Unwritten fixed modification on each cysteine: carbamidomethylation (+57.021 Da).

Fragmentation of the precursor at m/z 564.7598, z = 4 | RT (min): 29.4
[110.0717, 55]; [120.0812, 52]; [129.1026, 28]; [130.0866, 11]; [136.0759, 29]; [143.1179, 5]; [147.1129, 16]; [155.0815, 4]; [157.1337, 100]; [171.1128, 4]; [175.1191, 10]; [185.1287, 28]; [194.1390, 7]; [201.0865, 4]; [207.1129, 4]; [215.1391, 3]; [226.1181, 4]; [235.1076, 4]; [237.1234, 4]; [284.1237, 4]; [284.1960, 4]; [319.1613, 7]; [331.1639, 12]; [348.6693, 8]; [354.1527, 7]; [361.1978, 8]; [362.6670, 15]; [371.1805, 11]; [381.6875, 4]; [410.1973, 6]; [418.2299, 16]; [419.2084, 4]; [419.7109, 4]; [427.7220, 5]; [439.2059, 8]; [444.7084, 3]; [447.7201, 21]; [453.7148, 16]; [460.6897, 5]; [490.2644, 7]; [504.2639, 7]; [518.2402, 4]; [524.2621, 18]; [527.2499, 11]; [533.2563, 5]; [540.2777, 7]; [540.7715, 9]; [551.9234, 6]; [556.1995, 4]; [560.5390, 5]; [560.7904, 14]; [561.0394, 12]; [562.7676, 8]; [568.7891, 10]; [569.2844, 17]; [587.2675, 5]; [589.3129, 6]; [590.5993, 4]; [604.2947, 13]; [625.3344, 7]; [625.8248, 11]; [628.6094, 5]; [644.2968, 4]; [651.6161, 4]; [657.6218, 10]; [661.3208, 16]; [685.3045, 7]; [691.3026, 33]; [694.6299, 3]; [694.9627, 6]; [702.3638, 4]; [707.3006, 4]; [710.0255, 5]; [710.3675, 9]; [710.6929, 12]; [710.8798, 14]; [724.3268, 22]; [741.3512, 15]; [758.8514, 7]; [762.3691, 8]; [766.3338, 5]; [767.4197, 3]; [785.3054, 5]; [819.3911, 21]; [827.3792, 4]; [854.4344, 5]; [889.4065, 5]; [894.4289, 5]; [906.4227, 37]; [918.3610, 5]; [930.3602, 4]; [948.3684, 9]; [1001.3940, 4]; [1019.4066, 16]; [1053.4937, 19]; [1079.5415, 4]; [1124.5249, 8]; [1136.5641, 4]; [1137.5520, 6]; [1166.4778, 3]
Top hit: ALTSDN[+0.9840]HGATYAFSGTHYWR
Match confidence: 0.95
Mods: deamidation on N6
Chemical formula: C101H138N28O32
Precursor error: +3.1 ppm
Intensity explained: 51%
Species: Homo sapiens
Neutral mass: 2255.010 Da
Order not shown by the fragments: A1-L2, D5-N6, G8-T10
Explained peaks:
157.13	a2
110.07	immonium H
120.08	immonium F
906.42	y7
691.30	y18+++
136.08	immonium Y
185.13	b2
819.39	y6
1053.49	y8
524.26	y3
453.71	y7++
661.32	y4
331.16	y4++
527.25	y8++
175.12	y1
657.62	y17+++
1124.52	y9
361.20	y2
762.37	y5
562.77	y9++
758.85	y13++
410.20	y6++
551.92	y14+++
628.61	y16+++
644.30	y10++
235.11	int(YA)
207.11	int(YA-CO)
518.24	y8-H2O++
381.69	y5++
827.38	y14++
444.71	y7-H2O++
215.14	int(LT)

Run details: The sample material stems from Homo sapiens. The sample: material: blood plasma. Method used for fragmentation: HCD.